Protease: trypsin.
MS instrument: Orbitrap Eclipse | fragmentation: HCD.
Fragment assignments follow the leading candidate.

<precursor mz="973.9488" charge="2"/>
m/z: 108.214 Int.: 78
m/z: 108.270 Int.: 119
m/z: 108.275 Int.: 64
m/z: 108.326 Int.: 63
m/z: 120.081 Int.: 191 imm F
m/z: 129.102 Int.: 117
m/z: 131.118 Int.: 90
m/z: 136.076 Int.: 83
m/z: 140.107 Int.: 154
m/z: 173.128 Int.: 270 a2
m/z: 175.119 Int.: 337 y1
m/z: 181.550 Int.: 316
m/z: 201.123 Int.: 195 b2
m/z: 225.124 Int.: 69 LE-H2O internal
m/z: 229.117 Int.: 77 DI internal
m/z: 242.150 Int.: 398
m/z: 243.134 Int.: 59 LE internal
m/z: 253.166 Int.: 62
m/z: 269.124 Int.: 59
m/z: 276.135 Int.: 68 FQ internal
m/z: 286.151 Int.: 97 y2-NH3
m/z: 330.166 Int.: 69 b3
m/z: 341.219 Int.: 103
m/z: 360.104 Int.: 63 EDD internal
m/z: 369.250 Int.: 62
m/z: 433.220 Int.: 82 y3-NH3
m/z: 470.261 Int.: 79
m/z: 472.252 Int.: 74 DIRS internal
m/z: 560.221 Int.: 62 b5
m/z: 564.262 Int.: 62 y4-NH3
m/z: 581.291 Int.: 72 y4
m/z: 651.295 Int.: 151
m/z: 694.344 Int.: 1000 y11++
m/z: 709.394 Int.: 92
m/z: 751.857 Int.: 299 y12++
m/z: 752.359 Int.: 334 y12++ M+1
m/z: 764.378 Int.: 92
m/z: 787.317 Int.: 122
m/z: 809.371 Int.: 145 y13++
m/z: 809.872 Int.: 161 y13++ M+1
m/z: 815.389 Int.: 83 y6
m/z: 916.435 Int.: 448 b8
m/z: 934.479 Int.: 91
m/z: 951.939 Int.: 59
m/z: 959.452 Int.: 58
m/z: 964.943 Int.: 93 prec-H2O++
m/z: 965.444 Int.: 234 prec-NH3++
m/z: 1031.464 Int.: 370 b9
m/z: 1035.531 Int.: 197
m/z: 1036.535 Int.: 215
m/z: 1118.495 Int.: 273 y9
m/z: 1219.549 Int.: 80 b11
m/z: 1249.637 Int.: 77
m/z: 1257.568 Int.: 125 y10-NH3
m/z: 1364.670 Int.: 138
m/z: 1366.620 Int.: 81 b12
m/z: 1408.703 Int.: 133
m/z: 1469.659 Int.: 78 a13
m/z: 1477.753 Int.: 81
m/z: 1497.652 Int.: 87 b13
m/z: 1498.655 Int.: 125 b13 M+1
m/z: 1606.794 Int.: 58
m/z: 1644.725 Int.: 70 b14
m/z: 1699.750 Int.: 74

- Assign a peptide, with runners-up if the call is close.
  {"SLEDDIRSDTSFMFQR": 0.99}
Further peaks fit a co-eluting peptide: LQVELDNVTGLLSQSDSK/2 at m/z 973.51, with b2 242.150, b3 341.219, b4 470.261, y6 651.295, y7 764.378, y9 934.479, y10 1035.531